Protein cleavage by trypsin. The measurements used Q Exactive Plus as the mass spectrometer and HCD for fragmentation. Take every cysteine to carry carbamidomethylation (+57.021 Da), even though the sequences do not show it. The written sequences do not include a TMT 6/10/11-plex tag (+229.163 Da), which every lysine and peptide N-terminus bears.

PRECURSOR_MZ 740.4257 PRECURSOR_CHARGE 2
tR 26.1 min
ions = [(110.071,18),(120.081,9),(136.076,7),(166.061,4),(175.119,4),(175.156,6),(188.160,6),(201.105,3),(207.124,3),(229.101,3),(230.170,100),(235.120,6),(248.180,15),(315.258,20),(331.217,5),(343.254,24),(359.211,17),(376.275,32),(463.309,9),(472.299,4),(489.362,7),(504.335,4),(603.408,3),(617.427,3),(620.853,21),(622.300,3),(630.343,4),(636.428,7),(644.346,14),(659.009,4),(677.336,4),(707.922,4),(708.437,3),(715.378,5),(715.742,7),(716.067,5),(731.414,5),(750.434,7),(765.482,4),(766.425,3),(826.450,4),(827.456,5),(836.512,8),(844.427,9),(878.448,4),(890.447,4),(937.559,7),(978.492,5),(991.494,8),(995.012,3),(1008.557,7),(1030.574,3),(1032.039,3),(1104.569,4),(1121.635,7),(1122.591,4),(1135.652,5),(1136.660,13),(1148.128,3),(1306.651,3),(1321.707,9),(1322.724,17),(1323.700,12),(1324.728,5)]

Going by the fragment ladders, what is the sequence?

Precursor: m/z 740.4257; charge: 2+; neutral mass: 1478.837 Da.

Starting from water plus a proton (19.018), the y series reads from the C-terminus:
y1 376.275: +357.257 = K(+229.16)
y2 489.362: +113.087 = L/I
y3 636.428: +147.066 = F
y4 765.482: +129.054 = E
y5 836.512: +71.030 = A
y7 1008.557: +172.045 = a gap consistent with D + G
y8 1121.635: +113.078 = L/I
The gap from the last y ion to the whole peptide (MH+) is 358.21, which corresponds to E with the terminal +229.16

The b ladder begins at 1.007 (a proton) and is read from the N-terminus:
b1 359.211: +358.204 = E with the terminal +229.16
b2 472.299: +113.088 = L/I
b4 644.346: +172.047 = a gap consistent with D + G
b5 715.378: +71.032 = A
b6 844.427: +129.049 = E
b7 991.494: +147.067 = F
b8 1104.569: +113.075 = L/I
End of the b ladder to MH+ - H2O: 357.26 = K(+229.16)

The steps fix EL[172.047]AEFLK, where a mass stands for residues that they leave open. L is written for L/I.

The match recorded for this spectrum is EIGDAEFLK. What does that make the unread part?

- GD: calculated 172.048, observed 172.047
Peptide mass: 1478.839 Da (calculated).

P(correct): 99%
Annotated peaks: 120.081 -> immonium F, 230.170 -> tag ion, 331.217 -> a1, 359.211 -> b1, 376.275 -> y1, 472.299 -> b2, 489.362 -> y2, 636.428 -> y3, 644.346 -> b4, 715.378 -> b5, 731.414 -> prec-H2O 2+, 765.482 -> y4, 836.512 -> y5, 844.427 -> b6, 991.494 -> b7, 1008.557 -> y7, 1104.569 -> b8, 1121.635 -> y8